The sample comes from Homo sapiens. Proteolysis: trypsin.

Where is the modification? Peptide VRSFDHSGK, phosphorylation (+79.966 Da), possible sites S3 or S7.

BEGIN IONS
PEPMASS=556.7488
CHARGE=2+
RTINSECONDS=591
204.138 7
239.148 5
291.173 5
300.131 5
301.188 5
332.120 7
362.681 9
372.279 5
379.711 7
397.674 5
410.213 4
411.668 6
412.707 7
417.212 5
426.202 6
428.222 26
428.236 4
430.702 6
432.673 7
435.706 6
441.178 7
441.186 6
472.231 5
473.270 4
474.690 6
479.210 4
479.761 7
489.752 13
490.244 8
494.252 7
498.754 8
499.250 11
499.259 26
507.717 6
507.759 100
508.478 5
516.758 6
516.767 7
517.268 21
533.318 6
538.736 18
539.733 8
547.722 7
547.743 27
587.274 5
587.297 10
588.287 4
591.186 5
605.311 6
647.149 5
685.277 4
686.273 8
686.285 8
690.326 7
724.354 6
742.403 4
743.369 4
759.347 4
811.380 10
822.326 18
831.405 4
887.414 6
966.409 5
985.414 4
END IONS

Answer: S3 (VRS[+79.9663]FDHSGK). y4 at 428.222, y6 at 690.326 and b6 at 822.326 can be matched with the modification on S3, but not with it on S7.

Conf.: 99%
Assignments: 204.138 (y2) | 239.148 (b2-NH3) | 362.681 (b6-H3PO4 2+) | 410.213 (y4-H2O) | 411.668 (b6 2+) | 428.222 (y4) | 474.690 (b8-H2O 2+) | 507.759 (prec-H3PO4 2+) | 547.743 (prec-H2O 2+) | 587.297 (b5-H3PO4) | 685.277 (b5) | 690.326 (y6) | 724.354 (b6-H3PO4) | 759.347 (y7-H3PO4) | 811.380 (b7-H3PO4) | 822.326 (b6)